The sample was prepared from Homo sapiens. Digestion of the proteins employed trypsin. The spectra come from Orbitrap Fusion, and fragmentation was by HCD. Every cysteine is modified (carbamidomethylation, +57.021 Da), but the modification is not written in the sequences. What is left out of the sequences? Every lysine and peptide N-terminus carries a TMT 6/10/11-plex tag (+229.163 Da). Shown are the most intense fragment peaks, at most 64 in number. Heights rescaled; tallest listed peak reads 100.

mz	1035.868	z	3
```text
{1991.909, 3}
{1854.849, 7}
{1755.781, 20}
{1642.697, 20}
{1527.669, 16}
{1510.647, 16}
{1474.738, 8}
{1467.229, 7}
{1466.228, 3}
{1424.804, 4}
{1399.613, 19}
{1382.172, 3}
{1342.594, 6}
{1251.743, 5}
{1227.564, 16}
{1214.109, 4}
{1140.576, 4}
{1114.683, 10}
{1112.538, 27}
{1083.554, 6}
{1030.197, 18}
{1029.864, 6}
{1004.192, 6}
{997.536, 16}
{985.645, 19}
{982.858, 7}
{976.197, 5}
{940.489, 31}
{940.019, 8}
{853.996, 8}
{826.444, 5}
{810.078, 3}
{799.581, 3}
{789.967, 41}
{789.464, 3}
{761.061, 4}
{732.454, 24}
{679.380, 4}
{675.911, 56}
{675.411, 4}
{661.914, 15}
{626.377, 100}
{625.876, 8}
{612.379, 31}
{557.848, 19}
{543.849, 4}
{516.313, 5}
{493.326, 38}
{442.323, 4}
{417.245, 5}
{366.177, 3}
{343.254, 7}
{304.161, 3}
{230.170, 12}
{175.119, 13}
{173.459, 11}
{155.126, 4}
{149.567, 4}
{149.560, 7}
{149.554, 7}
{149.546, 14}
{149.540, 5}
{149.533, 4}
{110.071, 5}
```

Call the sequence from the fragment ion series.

The neutral mass of the precursor (m/z 1035.868, 3+) is 3104.582 Da.

The y ladder begins at 19.018 (water plus a proton) and is read from the C-terminus:
y1 175.119: +156.101 = R
y2 304.161: +129.042 = E
y3 417.245: +113.084 = L/I
y4 516.313: +99.068 = V
y5 679.380: +163.067 = Y
y6 826.444: +147.064 = F
y7 940.489: +114.045 = N
y9 1112.538: +172.049 = possibly D + G
y10 1227.564: +115.026 = D
y11 1342.594: +115.030 = D
y12 1399.613: +57.019 = G
y13 1527.669: +128.056 = Q
y14 1642.697: +115.028 = D
y15 1755.781: +113.084 = L/I
y16 1854.849: +99.068 = V
y17 1991.909: +137.060 = H
End of the y ladder to MH+: 1113.68 = a gap of unknown composition

b series read N-terminus first; origin at a proton (1.007):
b1 343.254: +342.247 = L/I with the terminal +229.16
b2 442.323: +99.069 = V
b3 799.581: +357.258 = K(+229.16)
b? 985.645: +186.064 = possibly W, or A + D, or E + G
b? 1114.683: +129.038 = E
b? 1251.743: +137.060 = H

These steps get as far as LVK<gap 186.064>EHVLDQGDD<gap 172.049>NFYVLER, leaving the gaps open. Mass does not tell L from I, so L stands for either.

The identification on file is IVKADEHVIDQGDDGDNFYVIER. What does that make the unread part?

AD accounts for the 186.064 gap (calc. 186.064).
GD accounts for the 172.049 gap (calc. 172.048).
The whole peptide comes to 3104.582 Da, against 3104.582 measured.

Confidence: 99%
Annotation: 110.071 = imm H, 175.119 = y1, 230.170 = whole tag, 304.161 = y2, 343.254 = b1, 366.177 = int. EHV, 417.245 = y3, 442.323 = b2, 493.326 = b5²⁺, 516.313 = y4, 557.848 = b6²⁺, 626.377 = b7²⁺, 675.911 = b8²⁺, 679.380 = y5, 732.454 = b9²⁺, 789.967 = b10²⁺, 799.581 = b3, 826.444 = y6, 853.996 = b11²⁺, 940.019 = b13²⁺, 940.489 = y7, 985.645 = b5, 997.536 = b14²⁺, 1029.864 = precursor-H2O³⁺, 1030.197 = precursor-NH3³⁺, 1083.554 = b16²⁺, 1112.538 = y9, 1114.683 = b6, 1140.576 = b17²⁺, 1214.109 = b18²⁺, 1227.564 = y10, 1251.743 = b7, 1342.594 = y11, 1382.172 = y22²⁺, 1399.613 = y12, 1510.647 = y13-NH3, 1527.669 = y13, 1642.697 = y14, 1755.781 = y15, 1854.849 = y16, 1991.909 = y17